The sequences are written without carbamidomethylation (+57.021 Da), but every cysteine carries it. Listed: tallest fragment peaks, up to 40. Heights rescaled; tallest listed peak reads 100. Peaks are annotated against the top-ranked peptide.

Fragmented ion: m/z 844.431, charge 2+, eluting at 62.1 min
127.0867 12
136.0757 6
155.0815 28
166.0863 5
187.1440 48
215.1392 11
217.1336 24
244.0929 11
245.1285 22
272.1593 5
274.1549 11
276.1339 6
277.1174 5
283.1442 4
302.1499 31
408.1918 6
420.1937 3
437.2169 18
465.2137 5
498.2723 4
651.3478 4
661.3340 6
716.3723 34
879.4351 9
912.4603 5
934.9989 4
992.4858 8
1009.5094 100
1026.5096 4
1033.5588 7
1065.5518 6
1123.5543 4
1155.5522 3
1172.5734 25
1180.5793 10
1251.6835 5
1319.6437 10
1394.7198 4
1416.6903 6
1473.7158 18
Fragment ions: y_1 +F = 166.0863, y_7 = 912.4603, y_8 +P = 1009.5094, y_9 +Y = 1172.5734, y_10 +F = 1319.6437, y_11 +P = 1416.6903, y_12 +G = 1473.7158, b_2 +TL = 215.1392, b_3 +G = 272.1593, b_12 = 1394.7198, y_2-18 = 276.1339, y_2-17 = 277.1174, y_8-17 = 992.4858, y_9-17 = 1155.5522, b_5-18 = 498.2723, b_6-18 = 661.3340, a_2 = 187.1440, internal GP-28 = 127.0867, internal GP = 155.0815, internal PF-28 = 217.1336, internal DQ = 244.0929, internal PF = 245.1285, internal GPF = 302.1499, internal PFY = 408.1918, internal GPFY = 465.2137, internal PSRLFD = 716.3723, imm(Y) = 136.0757
First choice: TLGPFYPSRLFDQF, firm, 99%
Chemical formula: C82H114N18O21; Bonds covered: 8 of 13; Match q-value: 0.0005; Protein: Alpha-crystallin A chain (CRYAA, P02489)

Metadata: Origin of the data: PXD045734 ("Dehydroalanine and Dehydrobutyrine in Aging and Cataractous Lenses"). This sample is of Homo sapiens origin. The study quantifies dehydroalanine and dehydrobutyrine modifications on human lens proteins as a function of donor age and age-related nuclear cataract. Lenses from donors of different age groups, with or without cataract, were dissected into regions and fractionated by solubility before label-free proteomics. Recorded for this sample: material: lens fiber cells; extract: urea-insoluble fraction; lens region: outer nucleus. The digesting enzyme was trypsin. Acquisition: HCD on Q Exactive.